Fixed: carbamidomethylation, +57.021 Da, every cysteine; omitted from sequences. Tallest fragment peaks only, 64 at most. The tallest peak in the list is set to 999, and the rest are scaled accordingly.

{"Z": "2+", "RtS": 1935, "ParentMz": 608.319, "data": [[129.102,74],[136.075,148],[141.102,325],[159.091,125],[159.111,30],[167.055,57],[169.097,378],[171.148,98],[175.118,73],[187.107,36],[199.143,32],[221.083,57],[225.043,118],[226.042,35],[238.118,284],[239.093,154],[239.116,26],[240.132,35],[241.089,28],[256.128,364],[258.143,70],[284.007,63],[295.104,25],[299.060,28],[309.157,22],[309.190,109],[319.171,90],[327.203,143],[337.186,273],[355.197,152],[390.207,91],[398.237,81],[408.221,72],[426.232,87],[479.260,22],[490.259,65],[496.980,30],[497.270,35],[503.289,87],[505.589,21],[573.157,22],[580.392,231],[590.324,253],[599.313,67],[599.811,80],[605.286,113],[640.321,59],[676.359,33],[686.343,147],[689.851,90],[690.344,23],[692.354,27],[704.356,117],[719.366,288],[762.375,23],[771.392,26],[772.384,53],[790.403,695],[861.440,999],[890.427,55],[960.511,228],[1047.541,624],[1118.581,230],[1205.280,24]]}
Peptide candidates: {"PASVAAESLAGSR": 0.99}
Mods: none | Elemental formula: C50H86N16O19 | Theoretical neutral mass: 1214.6255 Da | Matched intensity: 72% | Cleavages seen: 11 of 12 | Protein's organism: Homo sapiens | Observed mass: 1214.623 Da | Residues the ladder does not order: G11-S12
Annotation:
a2	141.102
internal SV-CO	159.111
b2	169.097
y1	175.118
internal SV	187.107
b3-H2O	238.118
internal ASV-H2O	240.132
b3	256.128
internal ASV	258.143
y3	319.171
a4	327.203
b4-H2O	337.186
b4	355.197
y4	390.207
a5	398.237
b5-H2O	408.221
b5	426.232
b6-H2O	479.260
b6	497.270
y5	503.289
y6	590.324
p-H2O++	599.313
p-NH3++	599.811
y7	719.366
y8	790.403
y9	861.440
y10	960.511
y11	1047.541
y12	1118.581

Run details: Organism(s): Homo sapiens. Peptide fragmentation: HCD.